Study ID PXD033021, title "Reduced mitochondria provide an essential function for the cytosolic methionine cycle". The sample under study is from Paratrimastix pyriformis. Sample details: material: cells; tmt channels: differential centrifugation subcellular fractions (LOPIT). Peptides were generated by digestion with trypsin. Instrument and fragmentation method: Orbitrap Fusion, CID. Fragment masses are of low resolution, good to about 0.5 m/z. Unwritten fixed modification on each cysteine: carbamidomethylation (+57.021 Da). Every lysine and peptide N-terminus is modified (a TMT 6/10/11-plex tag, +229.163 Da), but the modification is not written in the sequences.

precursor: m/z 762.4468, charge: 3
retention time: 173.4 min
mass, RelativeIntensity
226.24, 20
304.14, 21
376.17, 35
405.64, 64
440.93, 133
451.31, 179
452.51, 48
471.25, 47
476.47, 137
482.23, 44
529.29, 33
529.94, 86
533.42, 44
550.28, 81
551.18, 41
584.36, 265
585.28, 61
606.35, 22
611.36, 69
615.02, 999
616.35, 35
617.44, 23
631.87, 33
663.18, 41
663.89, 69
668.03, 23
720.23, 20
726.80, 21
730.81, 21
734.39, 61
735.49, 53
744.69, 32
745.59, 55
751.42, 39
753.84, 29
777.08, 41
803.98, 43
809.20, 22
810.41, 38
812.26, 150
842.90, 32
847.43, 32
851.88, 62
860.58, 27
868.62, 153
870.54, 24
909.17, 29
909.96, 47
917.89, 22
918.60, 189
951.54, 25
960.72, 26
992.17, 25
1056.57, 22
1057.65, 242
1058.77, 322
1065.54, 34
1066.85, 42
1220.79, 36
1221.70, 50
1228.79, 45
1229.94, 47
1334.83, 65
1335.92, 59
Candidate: AAVLPQAANYPLLALVFER [0.99]
Mods: only the fixed ones; Formula: C105[13C]4H174N25[15N]O27; Share of listed intensity explained: 60%; Protein: E3 ubiquitin-protein ligase (PAPYR_3188, A0ABQ8UN07); Residues: 4078-4096; Neutral mass: 2284.319 Da
Marked peaks: y2 at 304.14; b7(2+) at 440.93; y3 at 451.31; y3 iso1 at 452.51; b3 at 471.25; b8(2+) at 476.47; y9(2+) at 529.29; y4 at 550.28; b4 at 584.36; b4 iso1 at 585.28; b10(2+) at 615.02; y11(2+) at 668.03; y6 at 734.39; b14(2+) at 812.26; y7 at 847.43; b15(2+) at 868.62; b8 at 951.54; y8 at 960.72; y9 at 1057.65; b9 at 1065.54; y10 at 1220.79; b10 at 1228.79; y11 at 1334.83; y11 iso1 at 1335.92